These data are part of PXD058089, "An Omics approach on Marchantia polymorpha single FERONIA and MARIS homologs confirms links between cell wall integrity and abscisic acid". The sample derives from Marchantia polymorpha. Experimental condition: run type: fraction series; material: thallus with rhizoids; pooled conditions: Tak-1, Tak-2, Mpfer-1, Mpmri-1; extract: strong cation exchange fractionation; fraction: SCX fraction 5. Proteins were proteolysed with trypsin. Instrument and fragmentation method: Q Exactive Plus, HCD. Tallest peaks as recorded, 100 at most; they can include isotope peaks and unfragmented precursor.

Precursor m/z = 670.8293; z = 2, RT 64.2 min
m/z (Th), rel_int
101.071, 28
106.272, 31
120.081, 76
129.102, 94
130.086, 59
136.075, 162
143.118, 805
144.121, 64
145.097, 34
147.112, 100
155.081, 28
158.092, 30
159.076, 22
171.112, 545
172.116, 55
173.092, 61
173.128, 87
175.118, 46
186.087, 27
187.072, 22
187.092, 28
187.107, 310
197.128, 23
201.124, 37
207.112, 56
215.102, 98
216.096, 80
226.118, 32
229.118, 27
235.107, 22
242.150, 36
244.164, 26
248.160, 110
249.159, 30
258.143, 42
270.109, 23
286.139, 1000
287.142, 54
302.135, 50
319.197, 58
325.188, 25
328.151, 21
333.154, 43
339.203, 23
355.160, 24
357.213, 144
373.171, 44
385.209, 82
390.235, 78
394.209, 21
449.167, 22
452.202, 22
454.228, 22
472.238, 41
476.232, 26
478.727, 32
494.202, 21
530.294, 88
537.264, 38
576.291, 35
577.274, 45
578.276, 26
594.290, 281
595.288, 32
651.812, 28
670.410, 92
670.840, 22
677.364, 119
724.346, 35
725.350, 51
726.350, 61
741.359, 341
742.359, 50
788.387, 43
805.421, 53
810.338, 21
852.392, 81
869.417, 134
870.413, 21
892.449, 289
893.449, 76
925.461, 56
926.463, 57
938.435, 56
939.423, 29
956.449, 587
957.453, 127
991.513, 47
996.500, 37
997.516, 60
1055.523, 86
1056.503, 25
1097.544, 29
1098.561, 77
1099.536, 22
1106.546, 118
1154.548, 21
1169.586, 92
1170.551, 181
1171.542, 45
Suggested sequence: GIDVSQFGM[Oxidation]AATK, probability 99%
Modified residues: oxidation on M9 | Molecular formula: C57H93N15O20S | Calculated mass: 1339.6442 Da | Mass error: -0.1 ppm | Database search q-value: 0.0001 | Protein: C-CAP/cofactor C-like domain-containing protein (AXG93_613s1030, A0A176VNS2) | Location: 238-250 | Protein's organism: Marchantia polymorpha | Order not fixed by the main ion series: G1-I2
Assignments:
| m/z | ion |
|---|---|
| 101.071 | imm(Q) |
| 120.081 | imm(F) |
| 129.102 | y(1)-H2O |
| 130.086 | y(1)-NH3 |
| 143.118 | a(2) |
| 144.121 | a(2) iso1 |
| 145.097 | int. AT-CO |
| 147.112 | y(1) |
| 155.081 | int. AT-H2O |
| 171.112 | b(2) |
| 172.116 | b(2) iso1 |
| 173.092 | int. AT |
| 187.107 | int. VS |
| 201.124 | int. ID-CO |
| 215.102 | int. DV |
| 216.096 | int. SQ |
| 229.118 | int. ID |
| 248.160 | y(2) |
| 258.143 | a(3) |
| 286.139 | b(3) |
| 287.142 | b(3) iso1 |
| 302.135 | int. DVS |
| 319.197 | y(3) |
| 333.154 | int. QFG |
| 357.213 | a(4) |
| 385.209 | b(4) |
| 390.235 | y(4) |
| 454.228 | b(5)-H2O |
| 472.238 | b(5) |
| 478.727 | y(9)++ |
| 530.294 | y(6)-CH4SO |
| 537.264 | y(5) |
| 594.290 | y(6) |
| 595.288 | y(6) iso1 |
| 677.364 | y(7)-CH4SO |
| 741.359 | y(7) |
| 742.359 | y(7) iso1 |
| 805.421 | y(8)-CH4SO |
| 852.392 | y(8)-NH3 |
| 869.417 | y(8) |
| 870.413 | y(8) iso1 |
| 892.449 | y(9)-CH4SO |
| 893.449 | y(9)-CH4SO iso1 |
| 938.435 | y(9)-H2O |
| 939.423 | y(9)-NH3 |
| 956.449 | y(9) |
| 957.453 | y(9) iso1 |
| 991.513 | y(10)-CH4SO |
| 1055.523 | y(10) |
| 1106.546 | y(11)-CH4SO |
| 1170.551 | y(11) |